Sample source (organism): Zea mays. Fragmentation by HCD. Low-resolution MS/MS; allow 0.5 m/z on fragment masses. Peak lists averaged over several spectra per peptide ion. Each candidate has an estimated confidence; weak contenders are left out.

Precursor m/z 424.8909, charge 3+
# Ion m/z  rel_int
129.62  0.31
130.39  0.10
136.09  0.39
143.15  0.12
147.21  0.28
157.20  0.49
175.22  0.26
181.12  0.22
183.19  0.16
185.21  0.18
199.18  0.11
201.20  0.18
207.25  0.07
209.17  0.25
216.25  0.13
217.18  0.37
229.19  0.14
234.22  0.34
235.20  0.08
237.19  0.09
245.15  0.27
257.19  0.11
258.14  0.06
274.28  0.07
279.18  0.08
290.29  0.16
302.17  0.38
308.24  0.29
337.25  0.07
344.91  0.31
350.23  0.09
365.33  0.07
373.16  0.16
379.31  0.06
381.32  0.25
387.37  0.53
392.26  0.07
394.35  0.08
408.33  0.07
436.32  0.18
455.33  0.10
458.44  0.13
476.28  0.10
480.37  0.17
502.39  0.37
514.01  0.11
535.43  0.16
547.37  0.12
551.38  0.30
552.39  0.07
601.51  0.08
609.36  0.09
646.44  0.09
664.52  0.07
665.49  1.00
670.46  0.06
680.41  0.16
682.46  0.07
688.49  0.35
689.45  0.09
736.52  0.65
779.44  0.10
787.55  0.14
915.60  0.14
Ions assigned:
| m/z | ion |
|---|---|
| 147.21 | y1 +K |
| 234.22 | y2 +S |
| 381.32 | y3 +F |
| 480.37 | y4 +V |
| 551.38 | y5 +A |
| 688.49 | y6 +H |
| 344.91 | y6^2+ |
| 787.55 | y7 +V |
| 394.35 | y7^2+ |
| 915.60 | y9 +GA |
| 458.44 | y9^2+ |
| 387.37 | y11^3+ +DE |
| 229.19 | b2 +ID |
| 216.25 | y2-18 |
| 217.18 | y2-17 |
| 670.46 | y6-18 |
| 514.01 | y10-18^2+ |
| 201.20 | a2 |
| 552.39 | y5 13C |
| 689.45 | y6 13C |
ID: IDEGAVHAVFSK
Posterior probability: 99%
Modifications: none | Bond coverage: 10 of 11